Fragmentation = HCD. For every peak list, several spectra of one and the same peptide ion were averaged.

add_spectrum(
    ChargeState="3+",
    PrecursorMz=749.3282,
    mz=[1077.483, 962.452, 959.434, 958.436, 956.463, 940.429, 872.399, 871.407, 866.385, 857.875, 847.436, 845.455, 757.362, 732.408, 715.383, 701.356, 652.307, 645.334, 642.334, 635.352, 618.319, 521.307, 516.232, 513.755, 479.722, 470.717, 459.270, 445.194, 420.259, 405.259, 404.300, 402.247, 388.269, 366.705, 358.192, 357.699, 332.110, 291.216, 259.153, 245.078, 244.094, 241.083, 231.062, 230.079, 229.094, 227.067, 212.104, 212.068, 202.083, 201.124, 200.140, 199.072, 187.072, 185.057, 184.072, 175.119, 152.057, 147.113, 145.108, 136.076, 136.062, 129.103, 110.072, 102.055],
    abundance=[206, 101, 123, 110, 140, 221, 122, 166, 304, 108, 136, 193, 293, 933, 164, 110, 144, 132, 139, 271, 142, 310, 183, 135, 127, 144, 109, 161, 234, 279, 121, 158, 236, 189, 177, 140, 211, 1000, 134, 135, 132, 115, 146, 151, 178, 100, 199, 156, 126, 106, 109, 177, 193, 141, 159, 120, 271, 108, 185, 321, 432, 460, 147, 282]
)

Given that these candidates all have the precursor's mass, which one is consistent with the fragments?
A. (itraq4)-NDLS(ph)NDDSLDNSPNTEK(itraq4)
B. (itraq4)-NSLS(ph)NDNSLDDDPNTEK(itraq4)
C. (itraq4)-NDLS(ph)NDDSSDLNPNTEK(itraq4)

B, which is (itraq4)-NSLS(ph)NDNSLDDDPNTEK(itraq4).

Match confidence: 0.95
Matched peaks: imm(E) = 102.055 | whole tag = 145.108 | b1 = 259.153 | y1 = 291.216 | y5-18(2+) = 357.699 | y5-17(2+) = 358.192 | y5(2+) = 366.705 | y2-18 = 402.247 | y2 = 420.259 | b3 = 459.270 | y3 = 521.307 | y4-17 = 618.319 | y4 = 635.352 | b5-98 = 642.334 | y5-17 = 715.383 | y5 = 732.408 | b6-98 = 757.362 | y6 = 847.436 | b7-98 = 871.407 | b7-98 iso1 = 872.399 | b8-98 = 958.436 | b8-98 iso1 = 959.434 | y7 = 962.452 | y8 = 1077.483